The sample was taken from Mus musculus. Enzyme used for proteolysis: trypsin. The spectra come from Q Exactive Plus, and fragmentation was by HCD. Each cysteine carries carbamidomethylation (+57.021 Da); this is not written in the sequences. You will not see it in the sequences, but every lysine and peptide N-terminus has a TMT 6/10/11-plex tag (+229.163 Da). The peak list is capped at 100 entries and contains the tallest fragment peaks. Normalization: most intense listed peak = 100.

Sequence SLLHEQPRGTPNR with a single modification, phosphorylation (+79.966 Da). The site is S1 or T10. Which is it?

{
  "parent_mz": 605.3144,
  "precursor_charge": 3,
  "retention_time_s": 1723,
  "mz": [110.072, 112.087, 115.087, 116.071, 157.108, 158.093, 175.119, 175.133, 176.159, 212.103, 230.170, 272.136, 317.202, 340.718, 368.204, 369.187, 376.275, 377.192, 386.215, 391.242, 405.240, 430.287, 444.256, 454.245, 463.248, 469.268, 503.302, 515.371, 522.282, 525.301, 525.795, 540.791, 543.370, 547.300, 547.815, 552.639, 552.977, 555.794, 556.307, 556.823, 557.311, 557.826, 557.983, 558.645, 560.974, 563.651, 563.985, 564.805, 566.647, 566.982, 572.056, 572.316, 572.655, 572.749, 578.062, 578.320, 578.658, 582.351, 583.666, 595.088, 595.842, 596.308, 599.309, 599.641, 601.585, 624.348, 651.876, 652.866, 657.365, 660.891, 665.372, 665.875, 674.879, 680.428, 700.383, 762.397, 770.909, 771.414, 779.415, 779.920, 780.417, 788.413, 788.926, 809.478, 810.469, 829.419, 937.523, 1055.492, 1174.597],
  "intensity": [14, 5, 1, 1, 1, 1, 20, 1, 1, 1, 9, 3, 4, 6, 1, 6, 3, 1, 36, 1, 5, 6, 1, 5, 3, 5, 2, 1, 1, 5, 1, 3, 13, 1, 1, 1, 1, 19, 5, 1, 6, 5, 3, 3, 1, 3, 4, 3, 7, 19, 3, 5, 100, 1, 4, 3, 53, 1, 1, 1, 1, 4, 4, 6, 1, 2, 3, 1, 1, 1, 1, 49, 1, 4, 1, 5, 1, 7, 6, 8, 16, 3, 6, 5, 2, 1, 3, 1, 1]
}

site: T10 | peptide: SLLHEQPRGT(+79.97)PNR. Ion evidence (b4++ at 340.718, b2 at 430.287 and b3 at 543.370) fits T10, not S1.

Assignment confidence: almost certain, 99%
Identified fragments:
m/z 175.12: y1
m/z 386.22: y3
m/z 317.20: b1
m/z 430.29: b2
m/z 543.37: b3
m/z 680.43: b4
m/z 340.72: b4++
m/z 809.48: b5
m/z 405.24: b5++
m/z 937.52: b6
m/z 469.27: b6++
m/z 595.84: b8++
m/z 157.11: y1-H2O
m/z 158.09: y1-NH3
m/z 272.14: y2-NH3
m/z 368.20: y3-H2O
m/z 369.19: y3-NH3
m/z 454.25: y8-H3PO4++
m/z 700.38: y12-H3PO4++
m/z 665.88: b10-H3PO4++
m/z 515.37: a3
m/z 572.66: prec-H3PO4+++
m/z 599.31: prec-H2O+++
m/z 599.64: prec-NH3+++
m/z 212.10: internal-PN
m/z 110.07: imm. H
m/z 112.09: imm. R-NH3
m/z 230.17: tag ion